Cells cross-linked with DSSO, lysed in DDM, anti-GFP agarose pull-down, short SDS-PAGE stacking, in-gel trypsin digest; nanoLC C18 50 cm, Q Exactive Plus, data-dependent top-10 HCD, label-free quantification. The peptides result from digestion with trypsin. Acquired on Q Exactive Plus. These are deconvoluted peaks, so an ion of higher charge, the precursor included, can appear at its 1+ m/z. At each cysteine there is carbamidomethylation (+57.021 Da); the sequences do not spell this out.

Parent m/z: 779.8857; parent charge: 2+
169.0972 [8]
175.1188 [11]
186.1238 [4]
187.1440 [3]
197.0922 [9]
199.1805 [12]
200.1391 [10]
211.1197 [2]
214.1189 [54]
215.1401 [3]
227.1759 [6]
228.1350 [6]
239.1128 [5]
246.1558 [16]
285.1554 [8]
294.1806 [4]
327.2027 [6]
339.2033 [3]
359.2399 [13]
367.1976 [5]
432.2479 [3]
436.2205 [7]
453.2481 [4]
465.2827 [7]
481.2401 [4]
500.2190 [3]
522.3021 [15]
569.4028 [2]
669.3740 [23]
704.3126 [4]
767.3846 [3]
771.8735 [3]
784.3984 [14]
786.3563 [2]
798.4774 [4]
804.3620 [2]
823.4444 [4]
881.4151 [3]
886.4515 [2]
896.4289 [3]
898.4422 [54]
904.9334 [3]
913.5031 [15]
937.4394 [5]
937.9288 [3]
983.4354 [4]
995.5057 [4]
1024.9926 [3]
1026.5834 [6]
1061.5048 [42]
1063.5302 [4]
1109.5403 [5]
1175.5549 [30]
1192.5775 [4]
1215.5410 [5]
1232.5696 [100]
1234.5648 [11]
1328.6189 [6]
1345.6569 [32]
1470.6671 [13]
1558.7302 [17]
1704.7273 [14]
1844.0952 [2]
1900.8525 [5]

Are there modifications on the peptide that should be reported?
No, nothing to report.

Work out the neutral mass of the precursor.
1557.757 Da, found by subtracting 1.00728 from the m/z and multiplying the difference by 2.

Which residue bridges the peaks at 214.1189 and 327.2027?
The residue mass of leucine or isoleucine (L/I) is 113.0841, which matches the gap of 113.0838.

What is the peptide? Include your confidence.
VNLGNYNDFYIAR
Certainty: 0.99

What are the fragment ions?
175.12 (y1+), 186.12 (a2+), 197.09 (b2-NH3+), 200.14 (int NL-CO), 214.12 (b2+), 228.14 (int NL), 246.16 (y2+), 285.16 (int NLG), 327.20 (b3+), 359.24 (y3+), 367.20 (b4-NH3+), 481.24 (b5-NH3+), 522.30 (y4+), 669.37 (y5+), 784.40 (y6+), 881.42 (y7-NH3+), 898.44 (y7+), 1061.50 (y8+), 1175.55 (y9+), 1215.54 (y10-NH3+), 1232.57 (y10+), 1328.62 (y11-NH3+), 1345.66 (y11+)